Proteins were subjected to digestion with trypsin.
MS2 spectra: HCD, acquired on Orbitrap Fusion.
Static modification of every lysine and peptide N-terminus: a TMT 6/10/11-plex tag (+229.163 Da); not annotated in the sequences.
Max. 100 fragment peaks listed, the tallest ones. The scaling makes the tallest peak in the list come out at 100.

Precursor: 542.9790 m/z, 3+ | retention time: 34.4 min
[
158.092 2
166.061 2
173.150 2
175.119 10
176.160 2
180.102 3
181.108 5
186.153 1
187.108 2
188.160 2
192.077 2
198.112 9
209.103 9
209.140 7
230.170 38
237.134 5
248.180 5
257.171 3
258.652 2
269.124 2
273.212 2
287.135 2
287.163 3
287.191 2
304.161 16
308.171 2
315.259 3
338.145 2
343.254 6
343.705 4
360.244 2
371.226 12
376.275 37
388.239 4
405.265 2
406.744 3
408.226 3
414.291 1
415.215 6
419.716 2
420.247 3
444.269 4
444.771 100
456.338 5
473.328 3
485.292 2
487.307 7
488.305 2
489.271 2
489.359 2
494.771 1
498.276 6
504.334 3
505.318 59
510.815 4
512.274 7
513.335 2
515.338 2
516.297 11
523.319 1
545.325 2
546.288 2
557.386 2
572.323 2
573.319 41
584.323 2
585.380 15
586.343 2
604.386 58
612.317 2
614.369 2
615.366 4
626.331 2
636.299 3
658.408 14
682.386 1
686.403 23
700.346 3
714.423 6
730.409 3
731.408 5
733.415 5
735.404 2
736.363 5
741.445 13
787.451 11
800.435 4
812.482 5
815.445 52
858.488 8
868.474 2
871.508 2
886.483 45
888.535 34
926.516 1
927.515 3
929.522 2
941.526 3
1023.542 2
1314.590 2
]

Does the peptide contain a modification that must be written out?
No, there is none to report.

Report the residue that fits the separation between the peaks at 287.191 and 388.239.
The gap amounts to 101.048; the matching residue is threonine (T) at residue mass 101.048.

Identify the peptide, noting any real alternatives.
GTQGLEAHVEK (99%)

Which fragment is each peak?
| m/z | ion |
|---|---|
| 505.32 | y_2 |
| 604.39 | y_3 |
| 815.45 | b_6 |
| 886.48 | b_7 |
| 573.32 | b_4 |
| 230.17 | tag ion |
| 376.28 | y_1 |
| 686.40 | b_5 |
| 658.41 | a_5 |
| 741.45 | y_4 |
| 371.23 | y_4(2+) |
| 787.45 | a_6 |
| 516.30 | b_3 |
| 209.10 | int. AH |
| 858.49 | a_7 |
| 487.31 | y_2-18 |
| 209.14 | int. HV-28 |
| 512.27 | b_8(2+) |
| 812.48 | y_5 |
| 181.11 | int. AH-28 |
| 237.13 | int. HV |
| 388.24 | b_2 |
| 941.53 | y_6 |
| 406.74 | y_5(2+) |
| 545.33 | a_4 |
| 308.17 | int. AHV |
| 488.31 | a_3 |
| 287.19 | b_1 |
| 1023.54 | b_8 |
| 269.12 | int. TQG-18 |
| 287.14 | int. TQG |
| 360.24 | a_2 |
| 626.33 | b_10(2+) |
| 338.15 | int. EAH |
| 868.47 | b_7-18 |

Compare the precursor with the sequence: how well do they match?
Against the calculated m/z of 542.9787, the error is +0.6 ppm.

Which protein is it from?
Black, isoform A (Adc, Q24062), residues 454 to 464.

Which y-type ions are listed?
y1, y2, y3, y4, y5 and y6.